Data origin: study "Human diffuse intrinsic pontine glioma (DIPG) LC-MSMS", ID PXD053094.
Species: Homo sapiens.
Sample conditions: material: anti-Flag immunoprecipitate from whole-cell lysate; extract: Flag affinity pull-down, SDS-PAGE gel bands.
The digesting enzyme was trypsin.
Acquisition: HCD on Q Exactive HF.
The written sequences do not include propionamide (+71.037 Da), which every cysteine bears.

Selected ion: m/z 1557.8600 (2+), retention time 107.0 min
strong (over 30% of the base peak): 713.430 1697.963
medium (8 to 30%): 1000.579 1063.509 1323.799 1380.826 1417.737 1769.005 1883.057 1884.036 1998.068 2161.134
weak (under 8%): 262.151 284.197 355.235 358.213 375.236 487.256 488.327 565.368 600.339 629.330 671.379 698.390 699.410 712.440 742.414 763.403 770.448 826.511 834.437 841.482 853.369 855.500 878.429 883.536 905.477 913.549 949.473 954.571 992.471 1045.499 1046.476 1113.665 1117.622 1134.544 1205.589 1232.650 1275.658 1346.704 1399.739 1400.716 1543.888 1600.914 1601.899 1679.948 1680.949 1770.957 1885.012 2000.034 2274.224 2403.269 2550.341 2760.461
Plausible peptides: {"LVAAPLFELYDNAPGYGPIISSLPQLLSR": "99%"}
Calculated monoisotopic mass: 3113.6801 Da
Precursor error: +8.1 ppm
Matched intensity: 82%
Bonds covered: 22 of 28
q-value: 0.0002
Protein match: Cleavage and polyadenylation specificity factor subunit 5 (NUDT21, O43809)
Identified fragments: 262.151 [y2+]; 284.197 [b3+]; 355.235 [b4+]; 358.213 [y3-NH3+]; 375.236 [y3+]; 487.256 [int PLFE]; 488.327 [y4+]; 565.368 [b6+]; 600.339 [int PLFEL]; 712.440 [b7+]; 713.430 [y6+]; 763.403 [int PLFELY]; 826.511 [y7+]; 841.482 [b8+]; 913.549 [y8+]; 954.571 [b9+]; 1000.579 [y9+]; 1113.665 [y10+]; 1117.622 [b10+]; 1232.650 [b11+]; 1275.658 [y23++]; 1323.799 [y12+]; 1346.704 [b12+]; 1380.826 [y13+]; 1399.739 [b13-H2O+]; 1400.716 [b13-NH3+]; 1417.737 [b13+]; 1543.888 [y14+]; 1600.914 [y15+]; 1679.948 [y16-H2O+]; 1680.949 [y16-NH3+]; 1697.963 [y16+]; 1769.005 [y17+]; 1883.057 [y18+]; 1998.068 [y19+]; 2161.134 [y20+]; 2274.224 [y21+]; 2403.269 [y22+]; 2550.341 [y23+]; 2760.461 [y25+]